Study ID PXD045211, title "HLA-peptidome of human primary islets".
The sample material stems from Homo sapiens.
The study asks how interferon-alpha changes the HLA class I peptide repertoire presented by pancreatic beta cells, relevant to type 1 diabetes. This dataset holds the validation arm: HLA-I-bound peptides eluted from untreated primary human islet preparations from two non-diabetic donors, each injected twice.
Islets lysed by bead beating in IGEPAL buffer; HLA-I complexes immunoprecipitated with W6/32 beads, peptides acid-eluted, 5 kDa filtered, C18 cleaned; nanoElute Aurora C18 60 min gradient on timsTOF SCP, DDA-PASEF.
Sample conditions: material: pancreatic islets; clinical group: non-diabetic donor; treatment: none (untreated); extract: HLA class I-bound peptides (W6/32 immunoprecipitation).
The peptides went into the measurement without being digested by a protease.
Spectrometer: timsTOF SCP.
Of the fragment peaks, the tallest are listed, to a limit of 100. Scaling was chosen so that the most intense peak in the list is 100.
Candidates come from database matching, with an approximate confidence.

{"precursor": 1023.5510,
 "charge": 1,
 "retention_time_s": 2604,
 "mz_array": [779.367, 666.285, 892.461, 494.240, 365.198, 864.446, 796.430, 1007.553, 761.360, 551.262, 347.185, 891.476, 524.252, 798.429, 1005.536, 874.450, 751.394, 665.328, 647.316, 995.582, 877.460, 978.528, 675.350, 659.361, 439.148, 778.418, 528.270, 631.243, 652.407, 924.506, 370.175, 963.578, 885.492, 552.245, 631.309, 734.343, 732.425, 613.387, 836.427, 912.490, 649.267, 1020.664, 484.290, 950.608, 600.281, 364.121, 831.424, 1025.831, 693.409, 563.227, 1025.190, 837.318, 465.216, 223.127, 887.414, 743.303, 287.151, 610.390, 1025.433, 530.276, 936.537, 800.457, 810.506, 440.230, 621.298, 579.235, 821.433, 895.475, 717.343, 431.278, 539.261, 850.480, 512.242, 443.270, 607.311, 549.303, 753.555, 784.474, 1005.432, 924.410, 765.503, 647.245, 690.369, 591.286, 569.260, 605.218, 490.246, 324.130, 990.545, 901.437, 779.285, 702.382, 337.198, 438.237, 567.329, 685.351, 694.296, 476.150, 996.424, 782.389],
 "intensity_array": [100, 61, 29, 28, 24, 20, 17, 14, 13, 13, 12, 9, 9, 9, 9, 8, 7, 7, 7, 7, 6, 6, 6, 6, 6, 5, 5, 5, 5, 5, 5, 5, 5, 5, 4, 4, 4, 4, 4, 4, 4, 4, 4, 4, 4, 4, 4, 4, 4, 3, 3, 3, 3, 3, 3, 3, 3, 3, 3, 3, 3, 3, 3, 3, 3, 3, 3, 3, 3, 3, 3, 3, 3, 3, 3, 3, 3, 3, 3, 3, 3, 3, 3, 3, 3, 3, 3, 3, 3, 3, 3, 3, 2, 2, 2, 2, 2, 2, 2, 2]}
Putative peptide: NLHEGDIIL
Est. probability: 0.99
Not ruled out: nothing close
Molecular formula: C45H74N12O15; Mass error: +4.0 ppm; Matched intensity: 47%
Peak labels: 659.36: y6 | 796.43: y7 | 365.20: b3 | 494.24: b4 | 551.26: b5 | 666.29: b6 | 779.37: b7 | 892.46: b8 | 778.42: y7-H2O | 649.27: b6-NH3 | 761.36: b7-H2O | 874.45: b8-H2O | 337.20: a3 | 1005.54: prec-H2O | 324.13: internal HEG